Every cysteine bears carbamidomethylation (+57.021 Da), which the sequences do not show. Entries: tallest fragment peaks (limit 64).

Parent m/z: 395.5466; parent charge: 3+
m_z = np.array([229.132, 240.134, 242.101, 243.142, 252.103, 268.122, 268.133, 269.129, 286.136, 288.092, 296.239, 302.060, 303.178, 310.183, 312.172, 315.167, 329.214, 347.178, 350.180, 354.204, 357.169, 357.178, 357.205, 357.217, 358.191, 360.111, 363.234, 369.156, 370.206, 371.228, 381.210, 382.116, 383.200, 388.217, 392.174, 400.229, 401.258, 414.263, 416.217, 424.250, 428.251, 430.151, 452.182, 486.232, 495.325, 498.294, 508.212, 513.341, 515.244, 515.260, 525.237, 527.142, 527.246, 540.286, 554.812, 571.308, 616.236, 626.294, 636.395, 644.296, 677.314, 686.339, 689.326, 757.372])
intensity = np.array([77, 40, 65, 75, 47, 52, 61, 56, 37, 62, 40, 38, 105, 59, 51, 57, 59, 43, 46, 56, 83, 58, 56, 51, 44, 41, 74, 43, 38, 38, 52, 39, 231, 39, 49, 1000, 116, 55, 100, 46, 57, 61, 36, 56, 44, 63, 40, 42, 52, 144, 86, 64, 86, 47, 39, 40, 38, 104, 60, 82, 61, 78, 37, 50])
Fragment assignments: 303.18 is y2; 400.23 is y3; 515.26 is y4; 644.30 is y5; 757.37 is y6; 357.22 is b3; 428.25 is b4; 383.20 is y3-NH3; 626.29 is y5-H2O; 329.21 is a3
Possible peptides:
1. VKEAIEDPQR | 0.50
2. VKEALEDPQR | 0.50
Precursor neutral mass: 1183.618 Da

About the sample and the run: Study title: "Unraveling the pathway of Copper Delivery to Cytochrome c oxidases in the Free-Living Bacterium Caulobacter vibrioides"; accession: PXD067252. In terms of species, the sample is from Caulobacter vibrioides NA1000. Recorded for this sample: strain: NA1000; material: whole cells. Proteins were proteolysed with trypsin. The measurements were made on timsTOF Pro.